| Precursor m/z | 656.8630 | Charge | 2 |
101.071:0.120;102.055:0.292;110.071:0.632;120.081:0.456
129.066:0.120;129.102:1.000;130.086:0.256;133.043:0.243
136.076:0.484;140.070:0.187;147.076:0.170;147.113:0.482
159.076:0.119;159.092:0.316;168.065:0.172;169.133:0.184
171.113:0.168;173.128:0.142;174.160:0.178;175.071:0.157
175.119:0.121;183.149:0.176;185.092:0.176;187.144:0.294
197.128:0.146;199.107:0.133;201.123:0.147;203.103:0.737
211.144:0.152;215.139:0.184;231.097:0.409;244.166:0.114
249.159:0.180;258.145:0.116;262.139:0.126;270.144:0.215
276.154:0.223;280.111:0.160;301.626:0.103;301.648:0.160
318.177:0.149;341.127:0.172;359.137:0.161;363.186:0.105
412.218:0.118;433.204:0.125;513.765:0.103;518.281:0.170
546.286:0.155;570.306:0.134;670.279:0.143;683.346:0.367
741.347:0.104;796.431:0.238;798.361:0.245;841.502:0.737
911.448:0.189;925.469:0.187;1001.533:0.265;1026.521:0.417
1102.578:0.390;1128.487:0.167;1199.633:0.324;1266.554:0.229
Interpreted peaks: 147.113 is y1; 276.154 is y2; 518.281 is y4; 841.502 is y7; 1001.533 is y8; 1102.578 is y9; 1199.633 is y10; 211.144 is b2; 129.102 is y1-H2O; 130.086 is y1-NH3; 258.145 is y2-H2O; 183.149 is a2; 341.127 is PTC(+57.02)-H2O internal; 359.137 is PTC(+57.02) internal; 102.055 is immonium E; 133.043 is immonium C(cam)
Putative IDs: {"LPTC(+57.02)PLIIEEK": "99%"}
Modifications: carbamidomethylation on C4
Molecular formula: C59H101N13O18S
Precursor error: +0.5 ppm
Explained intensity: 34%
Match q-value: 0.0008
Neutral mass: 1311.711 Da

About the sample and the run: The biological material was derived from Xenopus laevis. Recorded for this sample: material: calvaria bone (frontoparietal); time: stage NF60 (metamorphic tadpole). Digestion protease: trypsin. The data come from Q Exactive HF-X. The software merged each recognised isotope cluster into one peak at charge 1.